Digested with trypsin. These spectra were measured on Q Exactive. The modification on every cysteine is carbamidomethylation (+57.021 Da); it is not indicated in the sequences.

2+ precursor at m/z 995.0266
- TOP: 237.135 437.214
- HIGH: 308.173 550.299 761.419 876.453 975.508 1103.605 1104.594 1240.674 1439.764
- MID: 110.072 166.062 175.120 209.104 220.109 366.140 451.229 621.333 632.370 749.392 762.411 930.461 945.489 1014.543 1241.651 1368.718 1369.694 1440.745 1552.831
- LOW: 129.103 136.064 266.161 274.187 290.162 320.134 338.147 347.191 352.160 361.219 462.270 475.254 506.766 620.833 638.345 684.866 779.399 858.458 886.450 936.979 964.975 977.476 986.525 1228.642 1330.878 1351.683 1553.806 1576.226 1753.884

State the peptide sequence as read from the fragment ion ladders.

Precursor (2+) at m/z 995.0266: neutral mass 1988.039 Da.

y-ion series, C-terminus onward, starting at 19.018 (water plus a proton):
y1 175.120: +156.102 = R
y2 274.187: +99.067 = V
y3 361.219: +87.032 = S
y4 462.270: +101.051 = T
y6 632.370: +170.100 = possibly A + V, or G + L/I
y7 761.419: +129.049 = E
y8 876.453: +115.034 = D
y9 975.508: +99.055 = V
y10 1103.605: +128.097 = K
y11 1240.674: +137.069 = H
y12 1368.718: +128.044 = Q
y13 1439.764: +71.046 = A
y14 1552.831: +113.067 = L/I
MH+ - last y ion: 436.21 = an unassigned stretch

b ions read from the N-terminal end; the starting point is a proton (1.007):
b2 237.135: +236.128 = possibly H + V
b3 308.173: +71.038 = A
b4 437.214: +129.041 = E
b5 550.299: +113.085 = L/I
b6 621.333: +71.034 = A
b7 749.392: +128.059 = Q
b8 886.450: +137.058 = H
b9 1014.543: +128.093 = K
b11 1228.642: +214.099 = possibly D + V

These steps get as far as [236.128 Da]AELAQHKVDE[170.100 Da]TSVR, leaving the gaps open. Any L could be I.

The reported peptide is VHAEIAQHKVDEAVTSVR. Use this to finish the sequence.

236.128 = VH (calculated 236.127)
170.100 = AV (calculated 170.106)
The peptide's calculated mass is 1988.044 Da.

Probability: 0.99
Fragment annotation: immonium H (110.072), y1 (175.120), internal-HA (209.104), b2 (237.135), internal-HK (266.161), y2 (274.187), b3-H2O (290.162), b3 (308.173), internal-HAE-H2O (320.134), internal-HAE (338.147), y3 (361.219), b4 (437.214), internal-HAEI (451.229), y4 (462.270), b5 (550.299), y11++ (620.833), b6 (621.333), y6 (632.370), y12++ (684.866), b7 (749.392), y7 (761.419), a8 (858.458), y8 (876.453), b8 (886.450), y17-NH3++ (936.979), y17++ (945.489), y9 (975.508), parent-NH3++ (986.525), b9 (1014.543), y10 (1103.605), b11 (1228.642), y11 (1240.674), y12-NH3 (1351.683), y12 (1368.718), y13 (1439.764), y14 (1552.831)